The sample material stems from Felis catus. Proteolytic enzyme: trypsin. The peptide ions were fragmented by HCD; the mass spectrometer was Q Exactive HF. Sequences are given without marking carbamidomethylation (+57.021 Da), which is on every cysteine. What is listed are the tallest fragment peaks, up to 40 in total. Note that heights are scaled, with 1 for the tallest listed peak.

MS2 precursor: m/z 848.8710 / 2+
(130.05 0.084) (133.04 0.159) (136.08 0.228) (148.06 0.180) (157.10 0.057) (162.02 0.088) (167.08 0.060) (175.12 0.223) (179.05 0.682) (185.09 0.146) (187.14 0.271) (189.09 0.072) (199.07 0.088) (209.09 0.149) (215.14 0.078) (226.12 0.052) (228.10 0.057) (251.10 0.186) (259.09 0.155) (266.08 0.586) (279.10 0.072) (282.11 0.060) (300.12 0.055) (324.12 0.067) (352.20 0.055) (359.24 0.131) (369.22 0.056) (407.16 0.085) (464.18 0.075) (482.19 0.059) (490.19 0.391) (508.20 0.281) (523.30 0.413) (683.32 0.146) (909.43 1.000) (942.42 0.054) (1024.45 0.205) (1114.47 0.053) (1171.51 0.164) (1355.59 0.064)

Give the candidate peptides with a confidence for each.
* (pyro)-QPDTTFDPECPGPPR	99%

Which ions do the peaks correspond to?
175.12 = y1; 369.22 = y3; 523.30 = y5; 683.32 = y6; 909.43 = y8; 1024.45 = y9; 1171.51 = y10; 209.09 = b2; 324.12 = b3; 352.20 = y3-NH3; 1355.59 = y12-H2O; 407.16 = b4-H2O; 508.20 = b5-H2O; 133.04 = Imm-C(cam)

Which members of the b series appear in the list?
b2 and b3.

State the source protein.
Phosphoinositide phospholipase C (PLCD3, A0ABI7WUV5), residues 637 to 651.

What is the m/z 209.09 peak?
m/z 209.09 is b2: the first 2 residues (QP), charge 1+.

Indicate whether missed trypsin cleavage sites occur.
It has none.